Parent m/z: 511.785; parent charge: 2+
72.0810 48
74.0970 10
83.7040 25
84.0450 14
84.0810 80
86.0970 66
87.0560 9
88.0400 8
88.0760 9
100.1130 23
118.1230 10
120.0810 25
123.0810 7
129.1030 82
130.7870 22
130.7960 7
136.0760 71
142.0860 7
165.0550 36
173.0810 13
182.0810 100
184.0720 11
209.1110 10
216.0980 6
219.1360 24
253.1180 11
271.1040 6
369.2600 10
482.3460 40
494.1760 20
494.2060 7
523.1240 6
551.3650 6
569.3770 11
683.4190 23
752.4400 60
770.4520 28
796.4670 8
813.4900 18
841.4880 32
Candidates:
1) RVIISNSAY: 99%
Elemental formula: C45H75N13O14; Theoretical neutral mass: 1021.5556 Da; Species: Homo sapiens; Residues whose order the peaks leave open: R1-I3
Peak identities: 72.0810 imm(V) | 86.0970 imm(L/I) | 87.0560 imm(N) | 136.0760 imm(Y) | 182.0810 y1+ | 253.1180 y2+ | 369.2600 b3+ | 482.3460 b4+ | 551.3650 b5-H2O+ | 569.3770 b5+ | 683.4190 b6+ | 752.4400 b7-H2O+ | 770.4520 b7+ | 813.4900 a8+ | 841.4880 b8+

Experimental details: Biological source: Homo sapiens. Conditions of this sample: material: leukemic blasts; clinical group: acute myeloid leukemia; extract: MHC class I peptides. No digest: the peptides were measured without adding a protease. Analysis was carried out on Q Exactive HF.